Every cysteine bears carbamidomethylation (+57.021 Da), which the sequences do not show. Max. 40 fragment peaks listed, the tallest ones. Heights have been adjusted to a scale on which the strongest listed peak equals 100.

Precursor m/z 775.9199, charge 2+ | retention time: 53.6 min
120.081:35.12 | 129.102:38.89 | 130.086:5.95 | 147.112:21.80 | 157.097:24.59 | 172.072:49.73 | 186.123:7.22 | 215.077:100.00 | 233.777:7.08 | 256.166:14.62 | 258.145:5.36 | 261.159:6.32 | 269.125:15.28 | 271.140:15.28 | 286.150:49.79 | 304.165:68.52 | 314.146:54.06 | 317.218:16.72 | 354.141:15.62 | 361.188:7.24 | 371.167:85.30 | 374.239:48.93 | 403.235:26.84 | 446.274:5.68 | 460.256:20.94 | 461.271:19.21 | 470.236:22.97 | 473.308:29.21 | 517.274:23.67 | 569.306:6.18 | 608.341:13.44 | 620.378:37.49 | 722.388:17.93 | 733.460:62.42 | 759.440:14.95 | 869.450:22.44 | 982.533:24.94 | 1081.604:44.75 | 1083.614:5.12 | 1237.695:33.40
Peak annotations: 147.112 (y1) | 461.271 (y4) | 608.341 (y5) | 722.388 (y6) | 869.450 (y7) | 982.533 (y8) | 1081.604 (y9) | 1237.695 (y11) | 215.077 (b2) | 314.146 (b3) | 371.167 (b4) | 470.236 (b5) | 569.306 (b6) | 129.102 (y1-18) | 130.086 (y1-17) | 258.145 (y2-18) | 354.141 (b4-17) | 286.150 (a3) | 157.097 (int(VG)) | 186.123 (int(GK)) | 256.166 (int(VGV)) | 261.159 (int(LF)) | 271.140 (int(NVG)) | 120.081 (imm(F))
Possible sequences:
1. [Carbamyl]-GNVGVVLFNFGKEK, high, 99%
Modified residues: carbamylation on the N-terminus
Molecular formula: C71H111N19O20
Theoretical neutral mass: 1549.8253 Da
Error: -0.0 ppm
Bonds covered: 10 of 13
Protein: Deoxyuridine 5'-triphosphate nucleotidohydrolase, mitochondrial (DUT, P33316)
Residues: 195-208

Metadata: Biological source: Homo sapiens. Recorded for this sample: material: lung tissue; clinical group: adjacent non-tumor lung; method: label-free LC-MS/MS, Q Exactive, basic reversed-phase fractionation; fraction: bRPLC fraction 01. Digestion: trypsin. MS2 fragmentation method: HCD.